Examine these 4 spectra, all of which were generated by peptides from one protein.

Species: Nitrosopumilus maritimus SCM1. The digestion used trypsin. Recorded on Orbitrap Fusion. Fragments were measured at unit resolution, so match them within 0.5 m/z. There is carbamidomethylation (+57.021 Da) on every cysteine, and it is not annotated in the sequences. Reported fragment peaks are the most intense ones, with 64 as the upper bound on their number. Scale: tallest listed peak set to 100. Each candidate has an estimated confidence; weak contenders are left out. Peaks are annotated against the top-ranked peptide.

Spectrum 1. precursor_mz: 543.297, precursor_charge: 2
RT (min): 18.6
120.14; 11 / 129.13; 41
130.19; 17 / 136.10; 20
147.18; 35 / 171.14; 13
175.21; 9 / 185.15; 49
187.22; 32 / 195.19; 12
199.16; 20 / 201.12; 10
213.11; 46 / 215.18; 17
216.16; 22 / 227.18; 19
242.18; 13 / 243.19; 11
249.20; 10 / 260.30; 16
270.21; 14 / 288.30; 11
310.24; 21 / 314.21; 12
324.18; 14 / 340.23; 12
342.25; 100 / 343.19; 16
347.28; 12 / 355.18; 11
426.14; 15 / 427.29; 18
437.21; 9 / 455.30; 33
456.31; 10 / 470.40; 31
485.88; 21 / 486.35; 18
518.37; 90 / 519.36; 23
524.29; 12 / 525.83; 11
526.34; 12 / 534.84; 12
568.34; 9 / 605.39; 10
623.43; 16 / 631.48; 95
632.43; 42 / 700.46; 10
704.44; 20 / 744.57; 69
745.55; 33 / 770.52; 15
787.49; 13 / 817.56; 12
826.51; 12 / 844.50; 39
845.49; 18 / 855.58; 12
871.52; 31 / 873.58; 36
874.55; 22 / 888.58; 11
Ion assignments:
147.18 y1
260.30 y2
347.28 y3
518.37 y5
631.48 y6
744.57 y7
873.58 y8
485.88 y9²⁺
213.11 b2
342.25 b3
455.30 b4
568.34 b5
826.51 b8
129.13 y1-H2O
855.58 y8-H2O
195.19 b2-H2O
324.18 b3-H2O
185.15 a2
314.21 a3
427.29 a4
437.21 b4-H2O or y8²⁺
456.31 b4 isotope
519.36 y5 isotope
632.43 y6 isotope
745.55 y7 isotope
874.55 y8 isotope
Assignment: DPELIGNSIK
Est. probability: 0.99

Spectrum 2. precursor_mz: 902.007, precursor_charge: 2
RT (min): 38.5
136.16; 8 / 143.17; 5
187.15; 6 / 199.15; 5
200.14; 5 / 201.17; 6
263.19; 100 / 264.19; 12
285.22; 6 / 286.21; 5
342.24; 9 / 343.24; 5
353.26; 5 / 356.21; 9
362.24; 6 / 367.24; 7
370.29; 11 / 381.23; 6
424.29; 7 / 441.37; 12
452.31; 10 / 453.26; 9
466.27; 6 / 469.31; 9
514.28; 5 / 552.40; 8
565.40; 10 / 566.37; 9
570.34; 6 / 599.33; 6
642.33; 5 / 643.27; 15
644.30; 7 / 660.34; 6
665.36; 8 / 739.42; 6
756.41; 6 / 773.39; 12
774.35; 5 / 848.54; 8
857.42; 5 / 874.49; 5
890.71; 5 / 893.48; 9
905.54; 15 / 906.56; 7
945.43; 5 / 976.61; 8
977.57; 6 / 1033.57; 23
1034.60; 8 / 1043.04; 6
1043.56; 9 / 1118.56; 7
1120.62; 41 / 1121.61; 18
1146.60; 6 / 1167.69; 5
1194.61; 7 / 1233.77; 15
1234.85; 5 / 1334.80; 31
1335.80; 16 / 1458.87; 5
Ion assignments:
381.23 y3
452.31 y4
565.40 y5
848.54 y8
905.54 y9
976.61 y10
1033.57 y11
1120.62 y12
1233.77 y13
1334.80 y14
200.14 b3
370.29 b5
469.31 b6
570.34 b7
353.26 b5-NH3
552.40 b7-H2O
665.36 b8-H2O
285.22 a4
342.24 a5
441.37 a6
906.56 y9 isotope
977.57 y10 isotope
1234.85 y13 isotope
1335.80 y14 isotope
Assignment: AGALGVTISGAGPSVIAFSK
Est. probability: 0.99

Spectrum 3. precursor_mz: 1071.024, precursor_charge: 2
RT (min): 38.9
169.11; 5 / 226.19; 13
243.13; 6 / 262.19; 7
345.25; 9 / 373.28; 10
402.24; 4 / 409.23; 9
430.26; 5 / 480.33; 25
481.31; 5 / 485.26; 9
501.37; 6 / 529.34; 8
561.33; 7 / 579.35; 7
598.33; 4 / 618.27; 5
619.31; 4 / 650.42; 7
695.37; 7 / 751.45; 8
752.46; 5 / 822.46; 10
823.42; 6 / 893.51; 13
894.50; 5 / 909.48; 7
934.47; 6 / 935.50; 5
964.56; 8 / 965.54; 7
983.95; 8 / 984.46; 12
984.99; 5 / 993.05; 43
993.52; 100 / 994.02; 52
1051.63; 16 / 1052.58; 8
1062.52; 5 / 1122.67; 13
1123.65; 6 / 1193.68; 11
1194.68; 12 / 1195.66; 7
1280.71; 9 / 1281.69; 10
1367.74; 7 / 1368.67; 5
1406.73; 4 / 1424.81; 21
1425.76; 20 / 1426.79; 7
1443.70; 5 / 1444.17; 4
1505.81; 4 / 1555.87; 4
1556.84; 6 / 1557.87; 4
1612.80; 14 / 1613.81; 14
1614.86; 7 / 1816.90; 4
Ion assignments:
262.19 y2
409.23 y3
480.33 y4
579.35 y5
650.42 y6
751.45 y7
822.46 y8
893.51 y9
964.56 y10
1051.63 y11
1122.67 y12
1193.68 y13
1280.71 y14
1367.74 y15
1424.81 y16
1555.87 y17
1612.80 y18
1816.90 y20
993.05 y22²⁺
529.34 b6
561.33 y5-H2O
1406.73 y16-H2O
226.19 a3
501.37 a6
481.31 y4 isotope
823.42 y8 isotope
894.50 y9 isotope
1052.58 y11 isotope
1123.65 y12 isotope
1368.67 y15 isotope
1425.76 y16 isotope
1613.81 y18 isotope
Assignment: GVPAGFGMGSSAASAAATAVAFDK
Est. probability: 0.99

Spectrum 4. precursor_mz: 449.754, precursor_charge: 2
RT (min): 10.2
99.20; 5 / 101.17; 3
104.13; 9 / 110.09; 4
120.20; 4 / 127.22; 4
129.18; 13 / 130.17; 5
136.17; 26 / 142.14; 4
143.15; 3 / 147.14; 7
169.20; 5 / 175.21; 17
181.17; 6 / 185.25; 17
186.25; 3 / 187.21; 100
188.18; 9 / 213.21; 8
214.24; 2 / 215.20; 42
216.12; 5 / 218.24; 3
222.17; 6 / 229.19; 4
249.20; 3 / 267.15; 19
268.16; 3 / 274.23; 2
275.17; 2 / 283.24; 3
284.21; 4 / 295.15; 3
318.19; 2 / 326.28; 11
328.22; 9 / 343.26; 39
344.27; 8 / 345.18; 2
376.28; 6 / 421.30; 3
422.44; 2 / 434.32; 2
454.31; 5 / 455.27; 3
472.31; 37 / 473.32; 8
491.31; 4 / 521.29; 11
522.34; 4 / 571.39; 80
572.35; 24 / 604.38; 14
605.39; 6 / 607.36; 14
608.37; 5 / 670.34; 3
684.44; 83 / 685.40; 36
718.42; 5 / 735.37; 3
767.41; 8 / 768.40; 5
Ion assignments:
175.21 y1
343.26 y3
472.31 y4
571.39 y5
684.44 y6
215.20 b2
328.22 b3
229.19 y2-NH3
326.28 y3-NH3
454.31 y4-H2O
187.21 a2
473.32 y4 isotope
572.35 y5 isotope
685.40 y6 isotope
Assignment: DVIVEPAR
Est. probability: 0.99

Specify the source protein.
Homoserine kinase (thrB, A9A532).

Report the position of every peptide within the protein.
GVPAGFGMGSSAASAAATAVAFDK (84-107), DPELIGNSIK (215-224), DVIVEPAR (225-232), AGALGVTISGAGPSVIAFSK (249-268).

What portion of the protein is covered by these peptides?
A total of 62 of 307 residues (20%).